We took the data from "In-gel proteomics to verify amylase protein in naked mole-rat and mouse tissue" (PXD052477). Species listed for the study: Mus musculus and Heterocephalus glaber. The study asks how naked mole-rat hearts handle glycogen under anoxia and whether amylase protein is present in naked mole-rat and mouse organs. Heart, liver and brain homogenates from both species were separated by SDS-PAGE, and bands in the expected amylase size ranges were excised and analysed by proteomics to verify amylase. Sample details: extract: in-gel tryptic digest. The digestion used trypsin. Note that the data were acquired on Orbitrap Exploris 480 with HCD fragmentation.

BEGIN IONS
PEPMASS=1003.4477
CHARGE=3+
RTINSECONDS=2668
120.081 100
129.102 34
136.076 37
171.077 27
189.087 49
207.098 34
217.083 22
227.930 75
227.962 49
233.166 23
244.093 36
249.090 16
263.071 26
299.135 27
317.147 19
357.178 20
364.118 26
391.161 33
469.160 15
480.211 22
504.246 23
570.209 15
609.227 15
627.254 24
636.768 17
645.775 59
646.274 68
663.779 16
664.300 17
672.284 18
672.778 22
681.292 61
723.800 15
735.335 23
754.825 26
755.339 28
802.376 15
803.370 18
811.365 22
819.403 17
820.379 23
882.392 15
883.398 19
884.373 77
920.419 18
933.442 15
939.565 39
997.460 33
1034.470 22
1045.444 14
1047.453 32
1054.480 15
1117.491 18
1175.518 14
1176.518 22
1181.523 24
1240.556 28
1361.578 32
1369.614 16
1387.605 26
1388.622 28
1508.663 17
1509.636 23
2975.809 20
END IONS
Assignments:
120.08  immonium F
136.08  immonium Y
171.08  b2-H2O
189.09  b2
207.10  y2
217.08  internal-DT
244.09  internal-QD
249.09  internal-TM(ox)
263.07  internal-M(ox)D
299.14  b3-H2O
317.15  b3
357.18  internal-NEL
364.12  internal-TM(ox)D
391.16  internal-FNE
469.16  y4
480.21  b4
504.25  internal-LFNE
570.21  y5
609.23  b5-H2O
627.25  b5
636.77  b10-H2O++
645.78  b10++
646.27  b10++ M+1
672.28  b11-H2O++
672.78  b11-NH3++
681.29  b11++
754.83  b12++
755.34  b6
811.37  b13++
884.37  b7
997.46  y9
1047.45  b8
1054.48  b17-NH3++
1175.52  b9
1240.56  y11
1361.58  b11
1369.61  y12-H2O
1387.61  y12
1508.66  b12
Sequences that fit:
  STQYM(ox)KEYQDAFLFNELKGETM(ox)DTS (0.99)
Molecular formula: C130H194N30O48S2
Precursor mass error: +3.6 ppm
Matched intensity: 67%
Bond coverage: 17 of 24
Residues the ladder does not order: S1-T2, N15-E16, L17-E20, M22-D23, T24-S25